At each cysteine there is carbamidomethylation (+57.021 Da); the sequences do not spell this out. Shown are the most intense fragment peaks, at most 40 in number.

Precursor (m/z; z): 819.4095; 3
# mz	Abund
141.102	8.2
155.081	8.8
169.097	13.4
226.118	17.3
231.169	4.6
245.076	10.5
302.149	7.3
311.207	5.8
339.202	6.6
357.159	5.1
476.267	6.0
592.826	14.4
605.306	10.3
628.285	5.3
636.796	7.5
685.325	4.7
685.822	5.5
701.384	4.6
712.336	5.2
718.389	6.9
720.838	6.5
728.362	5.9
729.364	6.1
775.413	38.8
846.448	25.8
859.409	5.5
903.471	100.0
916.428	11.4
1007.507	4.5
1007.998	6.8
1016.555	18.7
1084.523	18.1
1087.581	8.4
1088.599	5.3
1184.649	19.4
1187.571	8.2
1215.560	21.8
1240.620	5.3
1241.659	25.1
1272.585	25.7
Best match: GANSLERMGPAMGPALGAGIERMGL
Match confidence: 0.99
Modifications: none | Theoretical neutral mass: 2455.2134 Da | Cleavages seen: 15 of 24 | Order not shown by the fragments: G1-L5, E6-R7, P10-A11, R22-L25
Annotation: [(141.102, "PA-CO internal"), (155.081, "GP internal"), (169.097, "PA internal"), (226.118, "GPA internal"), (339.202, "GPAL internal"), (357.159, "MGPA internal"), (476.267, "y4"), (592.826, "y12++"), (605.306, "y5"), (628.285, "b13-NH3++"), (636.796, "b13++"), (685.325, "b14++"), (685.822, "b14++ 13C"), (712.336, "b15-NH3++"), (718.389, "y6"), (720.838, "b15++"), (728.362, "b7"), (775.413, "y7"), (846.448, "y8"), (859.409, "b8"), (903.471, "y9"), (916.428, "b9"), (1007.507, "y20++"), (1016.555, "y10"), (1084.523, "b11"), (1087.581, "y11"), (1184.649, "y12"), (1187.571, "a12"), (1215.560, "b12"), (1241.659, "y13"), (1272.585, "b13")]

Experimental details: The biological material was derived from Homo sapiens. Recorded for this sample: strain: HEK 293T; extract: chymotrypsin digest. Protein cleavage by chymotrypsin. Fragmentation was carried out by HCD, with Q Exactive as the instrument.